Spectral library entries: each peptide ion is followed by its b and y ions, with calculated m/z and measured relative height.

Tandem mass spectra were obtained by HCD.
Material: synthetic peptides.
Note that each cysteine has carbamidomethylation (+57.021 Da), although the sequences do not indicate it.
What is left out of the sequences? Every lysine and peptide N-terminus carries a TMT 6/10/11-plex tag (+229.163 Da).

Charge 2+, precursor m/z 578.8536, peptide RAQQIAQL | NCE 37
peak 132.102 I=90 (y1) / peak 260.160 I=110 (y2) / peak 331.198 I=50 (y3) / peak 357.216 I=669 (b4^2) / peak 386.271 I=80 (b1) / peak 413.758 I=699 (b5^2) / peak 449.277 I=999 (b6^2) / peak 457.308 I=40 (b2) /
peak 513.306 I=869 (b7^2) / peak 585.367 I=70 (b3) / peak 713.426 I=250 (b4) / peak 826.510 I=170 (b5) / peak 897.547 I=290 (b6) / peak 1025.605 I=40 (b7)

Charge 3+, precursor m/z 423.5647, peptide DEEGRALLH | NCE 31
peak 156.077 I=999 (y1) / peak 269.161 I=70 (y2) / peak 333.706 I=170 (y6^2) / peak 345.197 I=110 (b1) / peak 408.706 I=190 (b5^2) / peak 444.225 I=200 (b6^2) / peak 462.749 I=40 (y8^2) / peak 474.240 I=160 (b2) /
peak 500.767 I=719 (b7^2) / peak 557.309 I=709 (b8^2) / peak 603.282 I=170 (b3) / peak 660.304 I=50 (b4) / peak 666.405 I=30 (y6) / peak 887.442 I=30 (b6) / peak 1000.526 I=50 (b7)

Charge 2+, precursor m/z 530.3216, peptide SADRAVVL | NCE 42
peak 132.102 I=161 (y1) / peak 231.170 I=322 (y2) / peak 317.202 I=242 (b1) / peak 330.187 I=999 (b4^2) / peak 365.706 I=435 (b5^2) / peak 372.224 I=48 (y7^2) / peak 388.239 I=322 (b2) / peak 415.240 I=451 (b6^2) /
peak 464.774 I=193 (b7^2) / peak 503.266 I=806 (b3) / peak 557.377 I=596 (y5) / peak 659.367 I=16 (b4) / peak 730.405 I=32 (b5) / peak 743.441 I=161 (y7) / peak 829.473 I=48 (b6)